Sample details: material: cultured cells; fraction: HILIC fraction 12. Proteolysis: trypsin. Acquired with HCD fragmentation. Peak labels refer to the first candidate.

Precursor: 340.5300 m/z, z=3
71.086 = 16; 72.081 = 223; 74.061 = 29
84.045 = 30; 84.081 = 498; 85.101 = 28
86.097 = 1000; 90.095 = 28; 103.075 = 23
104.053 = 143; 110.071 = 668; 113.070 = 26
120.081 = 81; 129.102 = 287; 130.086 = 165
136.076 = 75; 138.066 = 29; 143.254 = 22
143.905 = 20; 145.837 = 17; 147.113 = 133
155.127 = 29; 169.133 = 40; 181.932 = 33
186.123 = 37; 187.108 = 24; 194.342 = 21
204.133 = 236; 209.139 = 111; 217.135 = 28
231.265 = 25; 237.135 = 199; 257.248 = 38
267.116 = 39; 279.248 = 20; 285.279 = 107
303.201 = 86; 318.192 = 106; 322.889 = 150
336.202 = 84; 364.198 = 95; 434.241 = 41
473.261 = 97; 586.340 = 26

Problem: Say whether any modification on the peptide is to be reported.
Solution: No, nothing to report.

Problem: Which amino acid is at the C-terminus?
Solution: Residue: lysine (K).

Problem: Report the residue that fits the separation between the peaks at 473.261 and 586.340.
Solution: That is a gap of 113.079, so it matches leucine or isoleucine (L/I) (residue mass 113.084).

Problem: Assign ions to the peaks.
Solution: 147.113 = y1; 74.061 = y1(2+); 204.133 = y2; 303.201 = y3; 434.241 = y4; 237.135 = b2; 336.202 = b3; 473.261 = b4; 586.340 = b5; 129.102 = y1-H2O; 130.086 = y1-NH3; 186.123 = y2-H2O; 187.108 = y2-NH3; 318.192 = b3-H2O; 209.139 = a2; 72.081 = imm. V; 84.081 = imm. K-NH3; 86.097 = imm. L/I; 104.053 = imm. M; 110.071 = imm. H

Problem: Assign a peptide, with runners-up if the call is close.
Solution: HVVHLMVGK
How sure: good
Could also be: none